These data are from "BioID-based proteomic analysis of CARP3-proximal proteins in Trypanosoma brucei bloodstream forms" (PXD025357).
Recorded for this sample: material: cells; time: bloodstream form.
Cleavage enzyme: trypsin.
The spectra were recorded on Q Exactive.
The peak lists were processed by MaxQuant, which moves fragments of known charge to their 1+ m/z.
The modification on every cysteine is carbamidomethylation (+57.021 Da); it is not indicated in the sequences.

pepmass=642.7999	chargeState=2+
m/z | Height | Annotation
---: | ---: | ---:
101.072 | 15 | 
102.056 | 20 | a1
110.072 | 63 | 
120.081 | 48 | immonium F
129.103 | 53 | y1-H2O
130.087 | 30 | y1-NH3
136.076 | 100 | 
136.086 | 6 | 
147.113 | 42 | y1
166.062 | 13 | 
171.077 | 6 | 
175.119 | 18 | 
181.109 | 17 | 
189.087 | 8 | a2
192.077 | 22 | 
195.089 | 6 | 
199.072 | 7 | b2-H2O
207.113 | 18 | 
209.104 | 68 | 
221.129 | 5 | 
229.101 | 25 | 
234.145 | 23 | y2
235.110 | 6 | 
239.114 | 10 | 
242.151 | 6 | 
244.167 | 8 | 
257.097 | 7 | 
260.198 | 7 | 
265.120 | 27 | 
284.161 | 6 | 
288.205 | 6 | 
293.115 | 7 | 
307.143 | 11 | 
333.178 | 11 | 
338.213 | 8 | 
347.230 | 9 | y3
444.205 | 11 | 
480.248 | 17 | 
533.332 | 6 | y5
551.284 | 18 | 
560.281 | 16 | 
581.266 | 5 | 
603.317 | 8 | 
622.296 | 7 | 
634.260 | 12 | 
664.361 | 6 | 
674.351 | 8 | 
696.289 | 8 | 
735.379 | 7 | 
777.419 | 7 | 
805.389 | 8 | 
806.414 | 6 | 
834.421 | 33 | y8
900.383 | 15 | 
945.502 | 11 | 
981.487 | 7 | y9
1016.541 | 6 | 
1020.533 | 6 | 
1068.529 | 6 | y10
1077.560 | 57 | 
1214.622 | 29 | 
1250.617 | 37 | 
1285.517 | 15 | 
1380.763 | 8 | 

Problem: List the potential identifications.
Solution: ESSFGDESVISK
Confidence: 0.99

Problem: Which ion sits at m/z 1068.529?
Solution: m/z 1068.529 corresponds to y10, i.e. the last 10 residues (SFGDESVISK), charge 1+.